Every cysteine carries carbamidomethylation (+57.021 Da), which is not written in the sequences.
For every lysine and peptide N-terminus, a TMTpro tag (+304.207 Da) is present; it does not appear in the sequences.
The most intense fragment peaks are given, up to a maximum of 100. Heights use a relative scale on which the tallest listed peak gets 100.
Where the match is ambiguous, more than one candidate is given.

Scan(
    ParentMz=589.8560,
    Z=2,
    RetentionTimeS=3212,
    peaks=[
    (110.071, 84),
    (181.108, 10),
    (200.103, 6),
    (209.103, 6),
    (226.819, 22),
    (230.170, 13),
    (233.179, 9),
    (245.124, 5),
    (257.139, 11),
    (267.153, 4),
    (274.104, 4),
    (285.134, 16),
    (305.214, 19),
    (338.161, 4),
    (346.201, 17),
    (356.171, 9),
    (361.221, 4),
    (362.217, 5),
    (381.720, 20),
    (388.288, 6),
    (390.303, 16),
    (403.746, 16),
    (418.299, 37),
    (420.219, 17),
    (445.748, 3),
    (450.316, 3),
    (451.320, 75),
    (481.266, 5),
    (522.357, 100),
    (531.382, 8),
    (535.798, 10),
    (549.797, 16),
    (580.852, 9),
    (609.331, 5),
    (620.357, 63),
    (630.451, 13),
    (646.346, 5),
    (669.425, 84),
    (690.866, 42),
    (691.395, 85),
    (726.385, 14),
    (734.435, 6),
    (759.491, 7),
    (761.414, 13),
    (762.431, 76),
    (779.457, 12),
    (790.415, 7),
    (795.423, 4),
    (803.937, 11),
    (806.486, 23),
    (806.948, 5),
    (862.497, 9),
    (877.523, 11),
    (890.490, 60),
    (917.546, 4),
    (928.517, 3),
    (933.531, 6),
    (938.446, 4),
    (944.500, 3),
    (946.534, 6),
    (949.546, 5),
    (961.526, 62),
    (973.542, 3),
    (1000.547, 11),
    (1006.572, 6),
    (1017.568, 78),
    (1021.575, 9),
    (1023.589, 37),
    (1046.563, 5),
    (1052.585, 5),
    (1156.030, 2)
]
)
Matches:
* ILVEGTSR | very likely, 90%
Formula: C45[13C]7H92N12[15N]2O16
Error: -1.4 ppm
Fragment assignments:
y2-NH3+	245.124
cleaved tag	305.214
a1+	390.303
b1+	418.299
y4+	420.219
b2+	531.382
precursor-H2O++	580.852
b3+	630.451
b4+	759.491
y7+	761.414
Probably co-isolated: ISDAAQAHFAK [z=3] - y1+ 451.320, y2+ 522.357, b3+ 620.357, y3+ 669.425, b4+ 691.395, b5+ 762.431, y4+ 806.486, y5+ 877.523, b6+ 890.490, b7+ 961.526

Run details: The sample was digested using trypsin. The instrument in this experiment was Orbitrap Fusion Lumos.